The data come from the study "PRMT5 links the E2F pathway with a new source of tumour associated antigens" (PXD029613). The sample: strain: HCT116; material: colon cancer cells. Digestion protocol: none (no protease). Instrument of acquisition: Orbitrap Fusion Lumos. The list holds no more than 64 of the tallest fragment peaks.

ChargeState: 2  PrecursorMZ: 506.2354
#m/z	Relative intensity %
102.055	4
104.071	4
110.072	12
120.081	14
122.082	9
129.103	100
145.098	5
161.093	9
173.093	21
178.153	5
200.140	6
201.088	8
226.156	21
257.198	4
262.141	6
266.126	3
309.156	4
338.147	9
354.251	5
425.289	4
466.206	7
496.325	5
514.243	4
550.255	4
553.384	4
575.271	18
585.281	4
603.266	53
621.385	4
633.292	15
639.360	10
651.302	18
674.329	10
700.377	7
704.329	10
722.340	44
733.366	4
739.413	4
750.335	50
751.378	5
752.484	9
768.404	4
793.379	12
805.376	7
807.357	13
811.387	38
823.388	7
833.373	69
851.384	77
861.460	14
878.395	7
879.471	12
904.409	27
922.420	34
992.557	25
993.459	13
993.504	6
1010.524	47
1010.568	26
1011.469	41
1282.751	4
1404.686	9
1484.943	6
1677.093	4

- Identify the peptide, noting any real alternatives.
  AEHGAHFTAA [99%]

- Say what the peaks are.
  161.09: y_2 +AA, 262.14: y_3 +T, 309.16: y_6++ +AHF, 674.33: y_7 +G, 811.39: y_8 +H, 201.09: b_2 +AE, 338.15: b_3 +H, 466.21: b_5 +GA, 603.27: b_6 +H, 750.34: b_7 +F, 851.38: b_8 +T, 922.42: b_9 +A, 793.38: y_8-H2O, 833.37: b_8-H2O, 904.41: b_9-H2O, 173.09: a_2, 575.27: a_6, 722.34: a_7, 823.39: a_8, 1011.47: precursor, 266.13: int(HGA), 102.06: immonium E, 110.07: immonium H, 120.08: immonium F

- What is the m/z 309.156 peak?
  You are looking at y_6++ at m/z 309.156, which corresponds to the last 6 residues (AHFTAA), charge 2+.

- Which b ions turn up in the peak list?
  b2, b3, b5, b6, b7, b8 and b9.